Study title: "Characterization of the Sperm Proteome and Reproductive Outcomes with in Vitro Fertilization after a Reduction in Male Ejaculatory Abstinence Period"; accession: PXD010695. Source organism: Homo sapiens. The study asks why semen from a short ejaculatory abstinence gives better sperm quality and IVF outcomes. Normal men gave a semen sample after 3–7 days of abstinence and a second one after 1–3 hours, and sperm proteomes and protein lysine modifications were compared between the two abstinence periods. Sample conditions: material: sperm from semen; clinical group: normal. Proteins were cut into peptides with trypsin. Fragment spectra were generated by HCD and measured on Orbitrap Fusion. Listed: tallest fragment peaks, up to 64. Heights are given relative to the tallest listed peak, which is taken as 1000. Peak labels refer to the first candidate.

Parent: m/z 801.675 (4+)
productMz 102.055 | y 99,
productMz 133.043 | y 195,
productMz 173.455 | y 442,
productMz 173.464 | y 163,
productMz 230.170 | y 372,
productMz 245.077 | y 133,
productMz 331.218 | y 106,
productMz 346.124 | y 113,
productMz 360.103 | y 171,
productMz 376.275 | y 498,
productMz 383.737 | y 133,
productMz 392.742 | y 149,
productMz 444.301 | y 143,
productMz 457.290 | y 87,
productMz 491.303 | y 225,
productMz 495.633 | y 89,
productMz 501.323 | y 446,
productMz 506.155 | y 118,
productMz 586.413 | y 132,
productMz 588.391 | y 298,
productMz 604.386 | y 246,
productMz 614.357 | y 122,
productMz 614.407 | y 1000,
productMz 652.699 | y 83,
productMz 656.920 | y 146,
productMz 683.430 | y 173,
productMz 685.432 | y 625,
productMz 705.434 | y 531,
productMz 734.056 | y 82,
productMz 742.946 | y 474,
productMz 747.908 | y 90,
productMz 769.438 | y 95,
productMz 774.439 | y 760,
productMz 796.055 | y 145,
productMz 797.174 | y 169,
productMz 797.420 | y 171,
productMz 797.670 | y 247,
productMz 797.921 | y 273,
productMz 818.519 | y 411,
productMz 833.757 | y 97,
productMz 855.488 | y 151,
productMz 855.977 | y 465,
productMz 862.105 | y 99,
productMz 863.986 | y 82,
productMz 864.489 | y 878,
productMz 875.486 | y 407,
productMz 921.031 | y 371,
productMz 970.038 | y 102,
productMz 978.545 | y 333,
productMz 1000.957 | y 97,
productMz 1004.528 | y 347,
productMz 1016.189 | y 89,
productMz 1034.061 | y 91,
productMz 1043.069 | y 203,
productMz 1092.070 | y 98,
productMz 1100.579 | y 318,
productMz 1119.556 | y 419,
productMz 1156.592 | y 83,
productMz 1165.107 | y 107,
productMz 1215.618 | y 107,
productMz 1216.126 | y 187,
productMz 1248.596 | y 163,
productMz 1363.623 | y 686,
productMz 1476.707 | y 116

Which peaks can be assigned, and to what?
376.275 = y1 +K[+229.1629], 491.303 = y2 +D, 604.386 = y3 +L, 705.434 = y4 +T, 818.519 = y5 +I, 588.391 = y6^2 +K[+229.1629], 656.920 = y7^2 +H, 685.432 = y8^2 +G, 457.290 = y8^3, 742.946 = y9^2 +D, 495.633 = y9^3, 864.489 = y11^2 +QD, 921.031 = y12^2 +L, 614.357 = y12^3, 978.545 = y13^2 +D, 652.699 = y13^3, 1043.069 = y14^2 +E, 1100.579 = y15^2 +D, 734.056 = y15^3, 1165.107 = y16^2 +E, 1215.618 = y17^2 +T, 331.218 = b1 +[+229.1629]-T, 444.301 = b2 +L, 501.323 = b3 +G, 614.407 = b4 +L, 774.439 = b5 +C[+57.0215], 875.486 = b6 +T, 1004.528 = b7 +E, 1119.556 = b8 +D, 1248.596 = b9 +E, 1363.623 = b10 +D, 1476.707 = b11 +L, 796.055 = b17^3, 833.757 = b18^3 +I, 855.488 = y11-H2O^2, 855.977 = y11-NH3^2, 970.038 = y13-NH3^2, 1034.061 = y14-H2O^2, 1092.070 = y15-NH3^2, 1156.592 = y16-NH3^2, 586.413 = a4, 797.174 = precursor-H2O^4, 797.420 = precursor-NH3^4, 245.077 = internal ED, 346.124 = internal TED, 360.103 = internal DED, 506.155 = internal C[+57.0215]TED, 102.055 = imm. E, 133.043 = imm. C(cam), 230.170 = cleaved tag, 797.670 = precursor-NH3^4+i, 797.921 = precursor-NH3^4+2i, 1216.126 = y17^2+i

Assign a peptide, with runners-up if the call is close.
1) [+229.1629]-TLGLC[+57.0215]TEDEDLQDDGHK[+229.1629]ITLDK[+229.1629] (confident, 99%)

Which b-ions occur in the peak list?
b1, b2, b3, b4, b5, b6, b7, b8, b9, b10, b11, b17 and b18.